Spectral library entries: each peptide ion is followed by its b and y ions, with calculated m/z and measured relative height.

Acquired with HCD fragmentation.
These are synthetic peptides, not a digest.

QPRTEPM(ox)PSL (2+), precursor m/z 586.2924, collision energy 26
316.19|1.00 y3+
856.40|0.78 b7+
612.31|0.11 b5+
560.27|0.09 y5+
428.70|0.08 b7++
520.75|0.07 b9++
219.13|0.06 y2+
355.19|0.02 b6++
463.22|0.02 y4+
382.22|0.01 b3+
477.23|0.01 b8++

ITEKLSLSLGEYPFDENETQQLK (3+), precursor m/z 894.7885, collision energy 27
674.82|1.00 y11++
1348.64|0.72 y11+
1171.66|0.34 b11+
756.35|0.31 y12++
1334.72|0.23 b12+
1104.52|0.18 y9+
586.33|0.14 b11++
860.45|0.12 y7+
1251.59|0.12 y10+
617.36|0.09 y5+
872.51|0.09 b8+
985.59|0.09 b9+
989.49|0.09 y8+
785.48|0.08 b7+
147.11|0.06 y1+
746.40|0.06 y6+
1042.61|0.06 b10+
215.14|0.05 b2+
260.20|0.05 y2+
388.26|0.05 y3+
521.81|0.05 b10++
672.39|0.05 b6+
1511.70|0.05 y12+
516.31|0.04 y4+
585.36|0.04 b5+
667.86|0.04 b12++
472.28|0.02 b4+
716.39|0.02 b13++
1234.61|0.02 y21++
493.30|0.01 b9++
626.30|0.01 y10++
849.39|0.01 y14++
905.93|0.01 y15++

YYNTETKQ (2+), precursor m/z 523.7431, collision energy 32
720.35|1.00 y6+
883.42|0.37 y7+
376.22|0.35 y3+
275.17|0.33 y2+
147.08|0.29 y1+
327.13|0.29 b2+
606.31|0.27 y5+
505.26|0.14 y4+
441.18|0.06 b3+

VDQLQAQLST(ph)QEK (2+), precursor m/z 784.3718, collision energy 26
343.16|1.00 b3+
984.44|0.98 y8+
785.34|0.42 y6+
456.25|0.40 b4+
1225.58|0.32 y10+
672.26|0.27 y5+
1112.50|0.27 y9+
584.30|0.23 b5+
655.34|0.19 b6+
677.32|0.19 y11++
215.10|0.14 b2+
783.40|0.13 b7+
276.16|0.09 y2+
913.40|0.09 y7+
147.11|0.08 y1+
404.21|0.08 y3+
613.29|0.06 y10++

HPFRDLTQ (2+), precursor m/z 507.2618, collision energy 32
876.46|1.00 y7+
779.40|0.17 y6+
438.73|0.16 y7++
235.12|0.13 b2+
147.08|0.12 y1+
248.12|0.05 y2+
434.23|0.05 b7++
632.34|0.04 y5+
867.45|0.03 b7+
327.16|0.02 b5++
383.70|0.02 b6++
653.32|0.01 b5+
766.40|0.01 b6+

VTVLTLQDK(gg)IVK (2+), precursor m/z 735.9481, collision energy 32
1058.62|1.00 y8+
957.57|0.55 y7+
1171.70|0.51 y9+
844.49|0.44 y6+
201.12|0.40 b2+
716.43|0.24 y5+
601.40|0.18 y4+
1270.77|0.16 y10+
147.11|0.13 y1+
300.19|0.12 b3+
246.18|0.10 y2+
413.28|0.07 b4+
586.36|0.06 y9++
359.27|0.05 y3+
479.29|0.05 y7++
529.81|0.04 y8++
627.41|0.04 b6+
514.32|0.03 b5+
1371.82|0.03 y11+
635.89|0.02 y10++
686.41|0.01 y11++

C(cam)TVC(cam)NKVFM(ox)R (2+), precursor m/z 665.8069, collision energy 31
970.46|1.00 y7+
262.09|0.88 b2+
535.27|0.53 y8++
568.29|0.53 y4+
469.22|0.50 y3+
1069.53|0.47 y8+
810.43|0.44 y6+
175.12|0.41 y1+
361.15|0.41 b3+
585.79|0.38 y9++
485.73|0.31 y7++
862.39|0.28 b7+
696.39|0.25 y5+
322.15|0.16 y2+
1009.46|0.09 b8+
521.18|0.06 b4+
635.23|0.03 b5+
1170.58|0.03 y9+

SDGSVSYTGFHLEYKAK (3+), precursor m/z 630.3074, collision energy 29
722.37|1.00 y12++
843.93|0.47 y15++
771.90|0.40 y13++
203.07|0.27 b2+
678.85|0.25 y11++
597.32|0.19 y10++
815.42|0.13 y14++
260.09|0.12 b3+
347.12|0.08 b4+
888.49|0.08 y7+
1092.58|0.08 y9+
1193.63|0.08 y10+
218.15|0.06 y2+
546.80|0.06 y9++
751.43|0.06 y6+
509.31|0.05 y4+
638.35|0.05 y5+
901.44|0.05 y16++
147.11|0.04 y1+
346.24|0.03 y3+
444.75|0.03 y7++
1035.56|0.03 y8+
1443.73|0.03 y12+
446.19|0.02 b5+
1356.69|0.02 y11+
518.28|0.01 y8++

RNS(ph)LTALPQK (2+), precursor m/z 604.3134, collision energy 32
372.22|1.00 y3+
836.40|0.72 b7+
147.11|0.27 y1+
723.32|0.25 b6+
1061.51|0.09 b9+
275.17|0.08 y2+
485.31|0.07 y4+
271.15|0.04 b2+

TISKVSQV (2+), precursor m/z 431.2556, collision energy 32
647.37|1.00 y6+
215.14|0.25 b2+
118.09|0.24 y1+
333.18|0.15 y3+
560.34|0.09 y5+
246.14|0.07 y2+
432.25|0.06 y4+
529.33|0.06 b5+
760.46|0.05 y7+

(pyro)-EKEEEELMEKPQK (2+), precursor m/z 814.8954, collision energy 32
372.22|1.00 y3+
240.13|0.45 b2+
500.32|0.34 y4+
760.40|0.32 y6+
369.18|0.29 b3+
873.49|0.25 y7+
498.22|0.21 b4+
629.36|0.19 y5+
1002.53|0.19 y8+
1131.57|0.15 y9+
627.26|0.12 b5+
756.30|0.11 b6+
869.39|0.10 b7+
275.17|0.09 y2+
1260.61|0.09 y10+
147.11|0.08 y1+
1000.43|0.07 b8+
1129.47|0.07 b9+
1257.57|0.07 b10+
695.33|0.05 y11++
1389.66|0.04 y11+
630.81|0.02 y10++
677.81|0.02 b11++
741.84|0.02 b12++
1354.62|0.02 b11+
1482.68|0.02 b12+
759.38|0.01 y12++

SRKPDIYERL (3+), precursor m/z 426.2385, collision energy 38
580.31|1.00 y4+
584.32|0.57 b5+
372.24|0.35 b3+
417.25|0.32 y3+
292.66|0.24 b5++
244.14|0.23 b2+
693.39|0.23 y5+
288.20|0.16 y2+
808.42|0.10 y6+
132.10|0.05 y1+
697.40|0.03 b6+
235.15|0.02 b4++
349.20|0.02 b6++
905.47|0.02 y7+

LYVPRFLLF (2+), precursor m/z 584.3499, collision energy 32
792.48|1.00 y6+
277.15|0.50 b2+
891.55|0.50 y7+
889.53|0.15 b7+
166.09|0.13 y1+
1054.61|0.12 y8+
1002.61|0.11 b8+
279.17|0.05 y2+
776.45|0.04 b6+
376.22|0.02 b3+
695.42|0.02 y5+
396.74|0.01 y6++
629.38|0.01 b5+